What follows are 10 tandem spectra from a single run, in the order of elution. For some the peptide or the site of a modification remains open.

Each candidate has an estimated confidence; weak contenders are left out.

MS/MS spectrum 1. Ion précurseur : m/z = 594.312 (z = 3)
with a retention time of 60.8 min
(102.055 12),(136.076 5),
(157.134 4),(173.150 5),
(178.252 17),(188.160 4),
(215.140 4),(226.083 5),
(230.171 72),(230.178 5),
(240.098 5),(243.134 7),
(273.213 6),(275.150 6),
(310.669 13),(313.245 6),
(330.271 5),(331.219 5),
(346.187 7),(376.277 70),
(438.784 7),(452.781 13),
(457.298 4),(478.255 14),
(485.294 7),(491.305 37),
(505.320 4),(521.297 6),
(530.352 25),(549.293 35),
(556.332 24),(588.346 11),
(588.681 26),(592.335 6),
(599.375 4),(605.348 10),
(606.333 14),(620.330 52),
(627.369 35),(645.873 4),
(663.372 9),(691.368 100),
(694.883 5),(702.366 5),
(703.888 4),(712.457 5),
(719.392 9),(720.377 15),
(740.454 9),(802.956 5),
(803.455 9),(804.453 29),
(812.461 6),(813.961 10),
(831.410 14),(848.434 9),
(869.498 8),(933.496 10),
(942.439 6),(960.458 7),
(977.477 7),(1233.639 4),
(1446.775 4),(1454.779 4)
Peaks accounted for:
376.277 → y1
491.305 → y2
606.333 → y3
720.377 → y4
848.434 → y5
977.477 → y6
331.219 → b1
478.255 → b2
549.293 → b3
620.330 → b4
691.368 → b5
804.453 → b6
933.496 → b7
702.366 → y4-H2O
831.410 → y5-NH3
960.458 → y6-NH3
485.294 → b3-CH4SO
556.332 → b4-CH4SO
627.369 → b5-CH4SO
740.454 → b6-CH4SO
869.498 → b7-CH4SO
521.297 → a3
592.335 → a4
663.372 → a5
215.140 → internal-IE-CO
243.134 → internal-IE
102.055 → imm(E)
230.171 → cleaved tag
Ranking:
- (tmt)-TM(ox)AAAIEQNN(deam)DK(tmt) (very likely, 85%)
- (tmt)-TM(ox)AAAIEQN(deam)NDK(tmt) (long shot, 10%)
The site of the modification is ambiguous.

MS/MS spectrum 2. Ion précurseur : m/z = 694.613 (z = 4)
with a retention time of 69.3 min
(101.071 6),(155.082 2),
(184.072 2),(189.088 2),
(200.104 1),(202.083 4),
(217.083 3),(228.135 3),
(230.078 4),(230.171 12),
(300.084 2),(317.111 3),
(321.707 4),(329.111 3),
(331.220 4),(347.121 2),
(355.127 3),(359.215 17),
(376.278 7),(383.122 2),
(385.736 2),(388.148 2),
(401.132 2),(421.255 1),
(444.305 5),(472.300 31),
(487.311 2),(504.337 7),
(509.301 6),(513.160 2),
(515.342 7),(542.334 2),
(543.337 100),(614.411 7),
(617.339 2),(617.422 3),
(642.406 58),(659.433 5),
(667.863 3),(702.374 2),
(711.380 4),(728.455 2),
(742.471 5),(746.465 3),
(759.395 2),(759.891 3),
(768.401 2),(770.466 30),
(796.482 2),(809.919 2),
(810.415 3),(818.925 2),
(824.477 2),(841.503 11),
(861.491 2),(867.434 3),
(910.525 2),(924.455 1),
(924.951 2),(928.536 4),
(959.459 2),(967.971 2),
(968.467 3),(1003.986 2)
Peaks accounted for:
376.278 → y1
504.337 → y2
617.422 → y3
746.465 → y4
861.491 → y5
509.301 → y6++
617.339 → y8++
667.863 → y9++
711.380 → y10++
768.401 → y11++
818.925 → y12++
867.434 → y13++
924.455 → y14++
967.971 → y15++
359.215 → b1
472.300 → b2
543.337 → b3
642.406 → b4
770.466 → b5
841.503 → b6
928.536 → b7
487.311 → y2-NH3
728.455 → y4-H2O
702.374 → y10-H2O++
759.395 → y11-H2O++
759.891 → y11-NH3++
809.919 → y12-H2O++
810.415 → y12-NH3++
959.459 → y15-NH3++
824.477 → b6-NH3
910.525 → b7-H2O
331.220 → a1
444.305 → a2
515.342 → a3
614.411 → a4
742.471 → a5
184.072 → internal-SN-H2O
189.088 → internal-ST
200.104 → internal-QA
202.083 → internal-SN
217.083 → internal-TD
228.135 → internal-VQ
101.071 → imm(Q)
230.171 → cleaved tag
924.951 → y14++ 13C
968.467 → y15++ 13C
Ranking:
- (tmt)-ELAVQASND(-h2o)TNSTTDRDEIQK(tmt) (toss-up, 40%)
- (tmt)-ELAVQASNDT(-h2o)NSTTDRDEIQK(tmt) (long shot, 35%)
- (tmt)-ELAVQASNDTNS(-h2o)TTDRDEIQK(tmt) (long shot, 15%)
The site of the modification is ambiguous.

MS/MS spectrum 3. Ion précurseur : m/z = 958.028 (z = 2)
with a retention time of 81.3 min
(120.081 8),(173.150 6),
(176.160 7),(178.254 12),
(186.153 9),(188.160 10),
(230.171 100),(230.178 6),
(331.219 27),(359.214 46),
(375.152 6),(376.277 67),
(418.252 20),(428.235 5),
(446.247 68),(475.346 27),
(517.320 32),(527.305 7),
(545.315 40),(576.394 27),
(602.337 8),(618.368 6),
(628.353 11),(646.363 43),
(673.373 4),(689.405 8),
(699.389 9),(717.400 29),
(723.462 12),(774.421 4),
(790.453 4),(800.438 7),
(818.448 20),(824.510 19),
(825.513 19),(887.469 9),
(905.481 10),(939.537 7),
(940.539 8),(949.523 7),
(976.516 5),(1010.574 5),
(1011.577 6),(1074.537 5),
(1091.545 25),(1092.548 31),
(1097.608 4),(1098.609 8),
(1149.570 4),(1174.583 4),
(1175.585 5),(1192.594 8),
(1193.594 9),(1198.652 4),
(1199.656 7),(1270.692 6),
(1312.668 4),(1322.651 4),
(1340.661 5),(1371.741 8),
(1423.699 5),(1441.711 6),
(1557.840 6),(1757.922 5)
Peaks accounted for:
376.277 → y1
475.346 → y2
576.394 → y3
723.462 → y4
824.510 → y5
939.537 → y6
1010.574 → y7
1097.608 → y8
1198.652 → y9
359.214 → b1
446.247 → b2
545.315 → b3
646.363 → b4
717.400 → b5
818.448 → b6
905.481 → b7
976.516 → b8
1091.545 → b9
1192.594 → b10
428.235 → b2-H2O
527.305 → b3-H2O
628.353 → b4-H2O
699.389 → b5-H2O
800.438 → b6-H2O
887.469 → b7-H2O
1174.583 → b10-H2O
331.219 → a1
418.252 → a2
517.320 → a3
618.368 → a4
689.405 → a5
790.453 → a6
949.523 → prec-NH3++
375.152 → internal-TSAD
120.081 → imm(F)
230.171 → cleaved tag
825.513 → y5 13C
940.539 → y6 13C
1011.577 → y7 13C
1092.548 → b9 13C
1175.585 → b10-H2O 13C
1193.594 → b10 13C
Ranking:
- (tmt)-ESVTATSADTFTVK(tmt) (near certain, 99%)

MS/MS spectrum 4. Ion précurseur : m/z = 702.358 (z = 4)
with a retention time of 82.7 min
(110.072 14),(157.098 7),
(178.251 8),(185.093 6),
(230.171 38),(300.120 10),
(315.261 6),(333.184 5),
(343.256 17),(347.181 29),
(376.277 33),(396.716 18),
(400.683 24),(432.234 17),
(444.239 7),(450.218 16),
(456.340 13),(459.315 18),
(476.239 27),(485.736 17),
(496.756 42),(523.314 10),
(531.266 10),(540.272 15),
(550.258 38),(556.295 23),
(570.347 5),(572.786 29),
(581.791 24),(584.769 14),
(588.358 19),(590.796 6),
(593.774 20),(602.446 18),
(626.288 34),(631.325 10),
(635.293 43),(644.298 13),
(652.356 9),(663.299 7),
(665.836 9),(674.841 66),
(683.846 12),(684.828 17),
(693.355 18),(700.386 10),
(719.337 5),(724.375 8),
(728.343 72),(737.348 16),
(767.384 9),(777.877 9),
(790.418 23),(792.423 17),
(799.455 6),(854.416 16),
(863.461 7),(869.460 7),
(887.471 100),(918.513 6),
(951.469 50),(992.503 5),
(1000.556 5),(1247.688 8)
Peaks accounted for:
376.277 → y1
523.314 → y2
652.356 → y3
767.384 → y4
854.416 → y5
951.469 → y6
476.239 → y6++
400.683 → b5++
450.218 → b6++
485.736 → b7++
550.258 → b8++
593.774 → b9++
644.298 → b10++
737.348 → b12++
459.315 → y2-CH4SO
588.358 → y3-CH4SO
790.418 → y5-CH4SO
887.471 → y6-CH4SO
444.239 → y6-CH4SO++
1000.556 → y7-CH4SO
584.769 → b9-H2O++
635.293 → b10-H2O++
684.828 → b11-H2O++
728.343 → b12-H2O++
777.877 → b13-H2O++
300.120 → internal-PSD
110.072 → imm(H)
230.171 → cleaved tag
Ranking:
- (tmt)-C(cam)AADH(ox)VAESTVSVVALPSDEM(ox)K(tmt) (long shot, 25%)

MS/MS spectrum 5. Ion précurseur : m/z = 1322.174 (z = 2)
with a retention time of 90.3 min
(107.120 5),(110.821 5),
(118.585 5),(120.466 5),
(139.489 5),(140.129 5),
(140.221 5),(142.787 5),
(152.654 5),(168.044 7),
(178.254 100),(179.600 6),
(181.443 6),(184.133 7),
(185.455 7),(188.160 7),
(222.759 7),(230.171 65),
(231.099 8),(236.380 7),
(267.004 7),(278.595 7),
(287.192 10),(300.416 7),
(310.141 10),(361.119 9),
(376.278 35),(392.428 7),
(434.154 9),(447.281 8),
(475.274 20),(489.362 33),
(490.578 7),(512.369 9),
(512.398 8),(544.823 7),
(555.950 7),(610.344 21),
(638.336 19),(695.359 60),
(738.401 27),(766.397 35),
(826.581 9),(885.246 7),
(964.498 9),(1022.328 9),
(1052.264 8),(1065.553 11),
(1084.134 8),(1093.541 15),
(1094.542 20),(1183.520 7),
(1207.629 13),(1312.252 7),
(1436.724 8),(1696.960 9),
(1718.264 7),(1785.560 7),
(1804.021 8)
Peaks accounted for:
376.278 → y1
489.362 → y2
287.192 → b1
475.274 → b3
638.336 → b4
695.359 → b5
766.397 → b6
964.498 → b8
1093.541 → b9
1436.724 → b12
447.281 → a3
610.344 → a4
738.401 → a6
1065.553 → a9
361.119 → internal-EC(cam)A
230.171 → cleaved tag
1094.542 → b9 13C
Ranking:
- (tmt)-GTSYGAPTEIETEC(cam)AEEVIK(tmt) selected as M+1 (near certain, 99%)

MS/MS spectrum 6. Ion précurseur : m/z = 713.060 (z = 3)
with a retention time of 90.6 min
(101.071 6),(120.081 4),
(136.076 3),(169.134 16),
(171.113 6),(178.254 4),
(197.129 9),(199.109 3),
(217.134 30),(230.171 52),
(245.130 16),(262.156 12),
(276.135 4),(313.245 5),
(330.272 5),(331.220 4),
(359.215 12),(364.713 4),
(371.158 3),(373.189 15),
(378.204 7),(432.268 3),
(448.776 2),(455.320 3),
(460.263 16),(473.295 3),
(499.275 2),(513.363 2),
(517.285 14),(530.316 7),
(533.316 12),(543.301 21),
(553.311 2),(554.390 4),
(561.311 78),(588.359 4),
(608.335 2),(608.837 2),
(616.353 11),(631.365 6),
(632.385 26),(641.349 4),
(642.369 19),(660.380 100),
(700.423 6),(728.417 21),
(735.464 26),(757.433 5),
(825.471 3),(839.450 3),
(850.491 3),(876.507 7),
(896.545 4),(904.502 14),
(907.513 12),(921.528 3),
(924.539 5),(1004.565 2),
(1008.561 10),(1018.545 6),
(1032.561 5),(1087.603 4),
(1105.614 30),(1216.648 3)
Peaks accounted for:
378.204 → y3
735.464 → y4
850.491 → y5
907.513 → y6
1008.561 → y7
1105.614 → y8
553.311 → y8++
359.215 → b1
460.263 → b2
561.311 → b3
660.380 → b4
757.433 → b5
904.502 → b6
1032.561 → b7
1087.603 → y8-H2O
1216.648 → y9-NH3
608.335 → y9-H2O++
543.301 → b3-H2O
642.369 → b4-H2O
331.220 → a1
432.268 → a2
533.316 → a3
632.385 → a4
876.507 → a6
1004.565 → a7
169.134 → internal-VP-CO
171.113 → internal-PT-CO
197.129 → internal-VP
199.109 → internal-PT
217.134 → internal-PF-CO
245.130 → internal-PF
276.135 → internal-FQ
371.158 → internal-PTGD
373.189 → internal-PFQ
455.320 → internal-K(tmt)P
473.295 → internal-DK(tmt)
530.316 → internal-GDK(tmt)
554.390 → internal-K(tmt)PV
631.365 → internal-TGDK(tmt)
728.417 → internal-PTGDK(tmt)
825.471 → internal-PTGDK(tmt)P
101.071 → imm(Q)
120.081 → imm(F)
136.076 → imm(Y)
230.171 → cleaved tag
608.837 → y9-H2O++ 13C
Ranking:
- (tmt)-ETTVPFQPTGDK(tmt)PVY (near certain, 99%)

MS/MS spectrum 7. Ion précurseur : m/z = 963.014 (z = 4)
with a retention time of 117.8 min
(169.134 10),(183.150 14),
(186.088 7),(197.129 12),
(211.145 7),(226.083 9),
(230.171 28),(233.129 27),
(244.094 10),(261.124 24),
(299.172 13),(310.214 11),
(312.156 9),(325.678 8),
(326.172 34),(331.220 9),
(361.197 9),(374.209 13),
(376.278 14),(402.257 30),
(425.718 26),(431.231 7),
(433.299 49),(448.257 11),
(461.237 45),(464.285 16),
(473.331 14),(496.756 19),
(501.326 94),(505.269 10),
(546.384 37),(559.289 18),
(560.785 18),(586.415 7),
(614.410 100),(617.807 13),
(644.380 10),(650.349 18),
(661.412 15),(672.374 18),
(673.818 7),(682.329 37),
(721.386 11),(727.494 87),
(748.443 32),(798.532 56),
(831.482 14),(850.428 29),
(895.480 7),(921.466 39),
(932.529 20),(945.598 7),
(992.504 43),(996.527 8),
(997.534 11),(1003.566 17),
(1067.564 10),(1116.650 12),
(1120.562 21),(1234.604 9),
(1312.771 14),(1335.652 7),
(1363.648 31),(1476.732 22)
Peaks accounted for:
376.278 → y1
433.299 → y2
546.384 → y3
661.412 → y4
748.443 → y5
895.480 → y6
996.527 → y7
1067.564 → y8
464.285 → b2
650.349 → b4
325.678 → b4++
721.386 → b5
361.197 → b5++
850.428 → b6
425.718 → b6++
921.466 → b7
461.237 → b7++
992.504 → b8
496.756 → b8++
1120.562 → b9
560.785 → b9++
1234.604 → b10
617.807 → b10++
1363.648 → b11
682.329 → b11++
1476.732 → b12
644.380 → y4-NH3
831.482 → y6-CH4SO
932.529 → y7-CH4SO
1003.566 → y8-CH4SO
1116.650 → y9-CH4SO
1312.771 → y11-CH4SO
673.818 → b11-NH3++
1335.652 → a11
169.134 → internal-PV-CO
183.150 → internal-IP-CO
186.088 → internal-GQ
197.129 → internal-PV
211.145 → internal-IP
226.083 → internal-NE-H2O
233.129 → internal-PY-CO
244.094 → internal-NE
261.124 → internal-PY
299.172 → internal-LGQ
310.214 → internal-PVL
312.156 → internal-DPV
326.172 → internal-PID
374.209 → internal-IPY
431.231 → internal-PYLG
559.289 → internal-PYLGQ
672.374 → internal-PYLGQL
230.171 → cleaved tag
Ranking:
- (tmt)-PHGEAEAAQNEIPYLGQLPIDPVLATM(ox)SDLGK(tmt) (near certain, 99%)

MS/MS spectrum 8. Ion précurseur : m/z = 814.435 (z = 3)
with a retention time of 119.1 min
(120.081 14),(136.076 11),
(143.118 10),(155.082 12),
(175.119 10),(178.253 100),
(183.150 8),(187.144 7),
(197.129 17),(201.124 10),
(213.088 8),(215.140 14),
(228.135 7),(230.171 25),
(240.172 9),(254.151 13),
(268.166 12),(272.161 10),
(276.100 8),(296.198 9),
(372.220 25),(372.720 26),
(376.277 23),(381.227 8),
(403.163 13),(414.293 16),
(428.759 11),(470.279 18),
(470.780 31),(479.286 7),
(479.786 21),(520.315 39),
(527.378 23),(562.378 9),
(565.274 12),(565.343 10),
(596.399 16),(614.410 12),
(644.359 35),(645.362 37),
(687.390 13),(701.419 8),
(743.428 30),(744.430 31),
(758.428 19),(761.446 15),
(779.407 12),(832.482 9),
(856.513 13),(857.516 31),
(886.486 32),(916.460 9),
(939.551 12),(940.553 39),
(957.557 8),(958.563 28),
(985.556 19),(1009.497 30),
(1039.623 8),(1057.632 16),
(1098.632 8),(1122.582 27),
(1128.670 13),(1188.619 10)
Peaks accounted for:
175.119 → y1
565.274 → y4
779.407 → y6
1009.497 → y8
1122.582 → y9
414.293 → b2
527.378 → b3
614.410 → b4
761.446 → b5
832.482 → b6
596.399 → b4-H2O
743.428 → b5-H2O
1188.619 → b10-H2O
120.081 → imm(F)
230.171 → cleaved tag
Ranking:
- (tmt)-ALLSM(ox)AEGTSIITETIFENR (near certain, 99%)

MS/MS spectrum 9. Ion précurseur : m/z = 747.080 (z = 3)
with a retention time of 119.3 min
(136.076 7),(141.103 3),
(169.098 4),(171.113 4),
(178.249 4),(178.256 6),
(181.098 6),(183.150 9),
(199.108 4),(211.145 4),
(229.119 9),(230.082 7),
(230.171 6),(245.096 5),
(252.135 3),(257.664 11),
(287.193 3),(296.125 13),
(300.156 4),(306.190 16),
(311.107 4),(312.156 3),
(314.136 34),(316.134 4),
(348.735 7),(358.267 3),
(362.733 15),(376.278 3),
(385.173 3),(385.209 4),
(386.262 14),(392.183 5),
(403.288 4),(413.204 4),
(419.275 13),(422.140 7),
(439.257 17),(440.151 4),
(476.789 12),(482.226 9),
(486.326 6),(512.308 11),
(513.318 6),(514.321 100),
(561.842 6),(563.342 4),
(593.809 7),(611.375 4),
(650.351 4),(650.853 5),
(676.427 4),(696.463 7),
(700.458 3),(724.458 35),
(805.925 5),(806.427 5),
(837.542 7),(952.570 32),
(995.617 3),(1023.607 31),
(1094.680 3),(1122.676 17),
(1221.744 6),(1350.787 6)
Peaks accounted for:
358.267 → y3
593.809 → b9++
650.351 → b10++
805.925 → b13++
611.375 → y6-H2O
230.171 → cleaved tag
650.853 → b10++ 13C
806.427 → b13++ 13C
Ranking:
- (tmt)-TVENFTHAGLPVDAEAILL (toss-up, 55%)

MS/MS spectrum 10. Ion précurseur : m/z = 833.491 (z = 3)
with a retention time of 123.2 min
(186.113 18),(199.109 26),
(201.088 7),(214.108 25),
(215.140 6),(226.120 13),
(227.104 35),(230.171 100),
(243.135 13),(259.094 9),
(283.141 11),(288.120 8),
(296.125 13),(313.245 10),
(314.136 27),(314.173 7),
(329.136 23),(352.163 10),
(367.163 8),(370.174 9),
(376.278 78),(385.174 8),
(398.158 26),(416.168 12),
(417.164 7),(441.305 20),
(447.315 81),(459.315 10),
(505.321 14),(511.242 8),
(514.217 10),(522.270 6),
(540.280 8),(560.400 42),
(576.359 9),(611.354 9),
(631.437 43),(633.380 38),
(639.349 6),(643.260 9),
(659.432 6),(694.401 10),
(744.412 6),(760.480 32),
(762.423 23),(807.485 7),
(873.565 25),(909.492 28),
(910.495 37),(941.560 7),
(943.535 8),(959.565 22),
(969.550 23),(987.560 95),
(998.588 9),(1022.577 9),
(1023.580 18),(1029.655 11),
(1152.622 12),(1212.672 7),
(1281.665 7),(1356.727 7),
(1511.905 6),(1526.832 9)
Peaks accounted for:
376.278 → y1
447.315 → y2
560.400 → y3
631.437 → y4
760.480 → y5
873.565 → y6
1029.655 → y8
1511.905 → y13
987.560 → b6
1212.672 → b8
1356.727 → b10
1526.832 → b12
969.550 → b6-H2O
959.565 → a6
283.141 → internal-PQG
314.173 → internal-LEA
370.174 → internal-PQGS
540.280 → internal-PQGSLG
230.171 → cleaved tag
Ranking:
- (tmt)-LDSLTK(succ)PQGSLGVLEALAK(tmt) (very likely, 90%)

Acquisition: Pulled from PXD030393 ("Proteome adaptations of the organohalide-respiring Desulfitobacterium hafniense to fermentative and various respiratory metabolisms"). The sample was obtained from Desulfitobacterium hafniense DCB-2. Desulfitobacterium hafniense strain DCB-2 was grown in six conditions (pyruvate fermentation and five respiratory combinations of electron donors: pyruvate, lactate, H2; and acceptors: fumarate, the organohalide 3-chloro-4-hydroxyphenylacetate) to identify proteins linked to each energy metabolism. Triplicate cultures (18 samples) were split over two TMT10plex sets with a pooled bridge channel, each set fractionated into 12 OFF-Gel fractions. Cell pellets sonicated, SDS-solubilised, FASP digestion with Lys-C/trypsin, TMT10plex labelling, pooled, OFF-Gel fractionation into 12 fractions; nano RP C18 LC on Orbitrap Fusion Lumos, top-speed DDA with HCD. Conditions of this sample: strain: DCB-2; material: cells; extract: OFF-Gel peptide fraction; fraction: 01. Digestion: trypsin. How were the spectra acquired? On Orbitrap Fusion Lumos, using HCD.